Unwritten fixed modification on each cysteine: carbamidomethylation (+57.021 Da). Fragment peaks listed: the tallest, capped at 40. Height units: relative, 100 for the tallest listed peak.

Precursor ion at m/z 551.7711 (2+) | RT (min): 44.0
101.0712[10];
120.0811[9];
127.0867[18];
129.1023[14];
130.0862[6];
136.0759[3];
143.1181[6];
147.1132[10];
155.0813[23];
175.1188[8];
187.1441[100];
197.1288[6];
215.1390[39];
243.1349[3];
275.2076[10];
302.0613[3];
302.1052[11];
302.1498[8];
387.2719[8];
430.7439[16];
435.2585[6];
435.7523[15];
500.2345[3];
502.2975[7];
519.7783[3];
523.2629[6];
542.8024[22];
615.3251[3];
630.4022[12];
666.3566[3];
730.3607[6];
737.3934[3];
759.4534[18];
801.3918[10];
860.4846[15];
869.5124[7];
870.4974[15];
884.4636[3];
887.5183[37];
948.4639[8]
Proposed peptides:
1. GPFADAHLM[Oxidation]K	confident
Chemical formula: C49H75N13O14S; Calculated mass: 1101.5277 Da; Precursor mass error: -0.1 ppm; Intensity explained: 25%; Precursor neutral mass: 1101.528 Da; Residues the ladder does not order: A6-M9
Assignments:
mz,ion
120.0811,Imm-F
127.0867,a(2)
129.1023,y(1)-H2O
130.0862,y(1)-NH3
147.1132,y(1)
155.0813,b(2)
302.1498,b(3)
523.2629,y(9)++
615.3251,y(5)
666.3566,y(6)-CH4SO
730.3607,y(6)
737.3934,y(7)-CH4SO
801.3918,y(7)
884.4636,y(8)-CH4SO
948.4639,y(8)

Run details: Experimental condition: organism: Liquorilactobacillus hordei; strain: TMW 1.1822; material: whole culture cells; treatment: none (single culture); time: 10 hour; medium: water kefir medium. Proteolysis: trypsin. How were the spectra acquired? On Q Exactive HF, using HCD.